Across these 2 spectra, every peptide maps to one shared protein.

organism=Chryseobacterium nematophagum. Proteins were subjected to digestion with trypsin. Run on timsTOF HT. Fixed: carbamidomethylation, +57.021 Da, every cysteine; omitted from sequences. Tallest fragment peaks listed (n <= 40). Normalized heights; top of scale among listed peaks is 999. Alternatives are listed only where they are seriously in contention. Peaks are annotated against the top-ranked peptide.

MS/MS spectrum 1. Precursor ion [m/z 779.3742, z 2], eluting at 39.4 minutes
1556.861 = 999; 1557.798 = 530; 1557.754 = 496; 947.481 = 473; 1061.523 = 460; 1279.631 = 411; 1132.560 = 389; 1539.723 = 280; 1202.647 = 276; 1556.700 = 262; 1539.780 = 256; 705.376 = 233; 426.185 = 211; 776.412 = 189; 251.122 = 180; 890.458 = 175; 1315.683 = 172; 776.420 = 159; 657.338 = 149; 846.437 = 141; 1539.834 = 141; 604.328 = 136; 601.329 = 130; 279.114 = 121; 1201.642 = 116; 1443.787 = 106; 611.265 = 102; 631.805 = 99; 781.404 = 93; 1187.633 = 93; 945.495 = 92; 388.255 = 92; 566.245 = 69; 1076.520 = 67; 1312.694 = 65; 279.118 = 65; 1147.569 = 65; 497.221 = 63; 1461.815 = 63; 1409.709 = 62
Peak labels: 388.255 (y4); 604.328 (y6 +TD); 705.376 (y7 +T); 776.412 (y8 +A); 890.458 (y9 +N); 947.481 (y10 +G); 1061.523 (y11 +N); 1132.560 (y12 +A); 1279.631 (y13 +F); 279.118 (b2 +MF); 426.185 (b3 +F); 497.221 (b4 +A); 611.265 (b5 +N); 631.805 (y13-NH3 2+); 251.122 (a2)
Interpretation: MFFANGNATTDAIGK, 99%

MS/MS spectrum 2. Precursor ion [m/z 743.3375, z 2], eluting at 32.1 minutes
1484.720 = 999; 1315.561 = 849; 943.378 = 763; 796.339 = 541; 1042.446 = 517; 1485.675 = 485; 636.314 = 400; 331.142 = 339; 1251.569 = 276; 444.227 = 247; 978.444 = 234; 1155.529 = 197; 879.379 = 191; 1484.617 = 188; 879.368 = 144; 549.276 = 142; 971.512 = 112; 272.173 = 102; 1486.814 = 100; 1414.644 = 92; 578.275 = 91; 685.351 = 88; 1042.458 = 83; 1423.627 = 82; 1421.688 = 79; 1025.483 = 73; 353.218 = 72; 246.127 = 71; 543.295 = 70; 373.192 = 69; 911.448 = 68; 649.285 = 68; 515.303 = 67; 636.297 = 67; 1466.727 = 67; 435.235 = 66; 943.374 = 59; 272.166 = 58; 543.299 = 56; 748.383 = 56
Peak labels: 272.173 (y2 +PR); 435.235 (y3 +Y); 549.276 (y5 +GG); 636.314 (y6 +S); 796.339 (y7 +C); 943.374 (y8 +M(ox)); 1042.446 (y9 +V); 1155.529 (y10 +L); 578.275 (y10 2+); 1315.561 (y11 +C); 1414.644 (y12 +V); 331.142 (b3 +AVC); 444.227 (b4 +L); 543.295 (b5 +V); 879.379 (y8-CH4SO); 978.444 (y9-CH4SO); 1251.569 (y11-CH4SO); 649.285 (y11-H2O 2+); 515.303 (a5); 1485.675 (parent); 373.192 (int. VCL)
Interpretation: AVCLVM(ox)CSGGYPR, 99%

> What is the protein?
Phosphoribosylamine--glycine ligase (purD, A0A3M7LCL0).

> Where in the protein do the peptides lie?
MFFANGNATTDAIGK (28-42), AVCLVMCSGGYPR (324-336).

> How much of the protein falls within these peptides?
7% of the protein: 28 of 412 residues.